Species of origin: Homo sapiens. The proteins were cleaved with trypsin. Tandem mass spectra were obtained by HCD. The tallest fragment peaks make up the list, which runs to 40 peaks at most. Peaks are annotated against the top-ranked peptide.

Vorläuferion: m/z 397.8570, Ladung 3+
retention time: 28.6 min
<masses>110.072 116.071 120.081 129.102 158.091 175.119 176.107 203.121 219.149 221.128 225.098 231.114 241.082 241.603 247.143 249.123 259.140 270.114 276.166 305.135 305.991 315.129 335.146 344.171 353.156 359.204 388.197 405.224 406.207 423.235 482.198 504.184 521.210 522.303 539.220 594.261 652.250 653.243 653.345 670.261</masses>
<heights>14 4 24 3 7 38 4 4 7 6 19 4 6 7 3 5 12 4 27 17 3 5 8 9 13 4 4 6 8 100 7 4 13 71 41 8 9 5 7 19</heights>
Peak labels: 175.119: y1 | 276.166: y2 | 423.235: y3 | 522.303: y4 | 653.345: y5 | 225.098: b2 | 353.156: b3 | 482.198: b4 | 241.603: b4++ | 539.220: b5 | 270.114: b5++ | 670.261: b6 | 158.091: y1-NH3 | 259.140: y2-NH3 | 405.224: y3-H2O | 406.207: y3-NH3 | 335.146: b3-H2O | 521.210: b5-H2O | 652.250: b6-H2O | 203.121: internal MV-CO | 219.149: internal VF-CO | 221.128: internal FT-CO | 231.114: internal MV | 247.143: internal VF | 249.123: internal FT | 315.129: internal QEG | 110.072: imm. H | 120.081: imm. F
Best match: HSQEGMVFTR
ID confidence: very strong
Modifications: none
Formula: C50H78N16O16S
Share of listed intensity explained: 87%
Bonds covered: 8 of 9
Organism: Homo sapiens
Order taken from the database: H1-S2